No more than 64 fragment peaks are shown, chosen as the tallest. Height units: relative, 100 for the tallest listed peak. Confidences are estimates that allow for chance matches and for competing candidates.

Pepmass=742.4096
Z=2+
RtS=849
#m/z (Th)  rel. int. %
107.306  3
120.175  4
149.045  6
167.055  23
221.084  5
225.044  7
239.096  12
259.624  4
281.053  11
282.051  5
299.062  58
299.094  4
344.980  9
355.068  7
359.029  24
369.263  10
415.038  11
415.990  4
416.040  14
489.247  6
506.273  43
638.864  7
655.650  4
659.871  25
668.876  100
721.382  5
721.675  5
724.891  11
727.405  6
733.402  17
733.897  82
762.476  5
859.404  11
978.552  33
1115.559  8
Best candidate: VLRQKHSEPSRF
Estimated probability: 90%
Also possible: -
Mods: none
Chemical formula: C65H106N22O18
Monoisotopic mass: 1482.8055 Da
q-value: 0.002
Protein: Neurofilament light polypeptide (NEFL, P07196)
Position in protein: 124-135
Protein's organism: Homo sapiens
Observed mass: 1482.805 Da
Residues whose order the peaks leave open: V1-R3, Q4-K5, S7-E8, P9-R11
Ion assignments:
506.273 → y4+
859.404 → y7+
1115.559 → y9+
369.263 → b3+
762.476 → b6+
978.552 → b8+
659.871 → b11++
489.247 → y4-NH3+
733.402 → parent-H2O++
733.897 → parent-NH3++

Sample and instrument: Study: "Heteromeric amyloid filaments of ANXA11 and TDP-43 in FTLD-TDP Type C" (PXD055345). Species of origin: Homo sapiens. Digested with chymotrypsin. Instrument and fragmentation method: Q Exactive Plus, HCD.